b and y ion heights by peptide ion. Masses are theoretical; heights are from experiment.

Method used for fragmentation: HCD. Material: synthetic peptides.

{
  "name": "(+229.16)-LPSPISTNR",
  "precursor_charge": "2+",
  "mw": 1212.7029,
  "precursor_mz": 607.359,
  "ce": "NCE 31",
  "peaks": [[175.119, 13, "y1"], [289.162, 2, "y2"], [343.254, 98, "b1"], [344.193, 3, "y6^2"], [390.210, 2, "y3"], [436.235, 2, "y8^2"], [440.307, 2, "b2"], [477.242, 4, "y4"], [527.339, 11, "b3"], [590.326, 2, "y5"], [687.378, 7, "y6"], [737.476, 8, "b5"], [774.410, 3, "y7"], [824.508, 4, "b6"], [871.463, 100, "y8"], [925.556, 2, "b7"], [1039.599, 5, "b8"]]
}

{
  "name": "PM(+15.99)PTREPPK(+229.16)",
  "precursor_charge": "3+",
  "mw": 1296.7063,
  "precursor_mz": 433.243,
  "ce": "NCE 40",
  "peaks": [[237.168, 5, "y2^2"], [245.095, 29, "b2"], [285.694, 15, "y3^2"], [376.276, 70, "y1"], [428.266, 9, "y5^2"], [473.328, 79, "y2"], [478.790, 12, "y6^2"], [527.316, 100, "y7^2"], [570.381, 68, "y3"], [600.834, 2, "y8^2"], [699.424, 9, "y4"]]
}

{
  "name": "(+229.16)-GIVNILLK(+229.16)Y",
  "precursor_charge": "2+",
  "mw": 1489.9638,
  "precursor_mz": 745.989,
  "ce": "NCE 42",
  "peaks": [[287.192, 41, "b1"], [400.276, 42, "b2"], [499.344, 35, "b3"], [539.339, 24, "y2"], [613.387, 100, "b4"], [652.423, 25, "y3"], [655.452, 8, "b8^2"], [726.471, 56, "b5"], [765.507, 28, "y4"], [839.555, 52, "b6"], [878.591, 8, "y5"], [952.639, 20, "b7"], [992.634, 18, "y6"], [1091.703, 12, "y7"]]
}

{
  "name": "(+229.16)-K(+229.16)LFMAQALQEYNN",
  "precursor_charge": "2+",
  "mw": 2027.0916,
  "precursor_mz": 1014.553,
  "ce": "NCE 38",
  "peaks": [[133.061, 3, "y1"], [247.104, 12, "y2"], [410.167, 2, "y3"], [587.428, 19, "b1"], [589.362, 90, "b6^2"], [624.881, 100, "b7^2"], [681.423, 31, "b8^2"], [700.512, 10, "b2"], [745.452, 22, "b9^2"], [809.973, 8, "b10^2"], [847.581, 13, "b3"], [978.621, 12, "b4"], [1049.658, 13, "b5"], [1177.717, 20, "b6"], [1248.754, 14, "b7"], [1361.838, 6, "b8"], [1489.896, 2, "b9"]]
}

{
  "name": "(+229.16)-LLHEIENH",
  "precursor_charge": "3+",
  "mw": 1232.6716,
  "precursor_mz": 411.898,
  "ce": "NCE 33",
  "peaks": [[156.077, 43, "y1"], [270.120, 16, "y2"], [297.202, 42, "b3^2"], [343.254, 49, "b1"], [361.724, 47, "b4^2"], [389.678, 3, "y6^2"], [399.162, 10, "y3"], [418.266, 8, "b5^2"], [456.338, 100, "b2"], [482.787, 7, "b6^2"], [512.246, 9, "y4"], [539.808, 2, "b7^2"], [593.397, 15, "b3"], [641.289, 6, "y5"], [722.440, 6, "b4"]]
}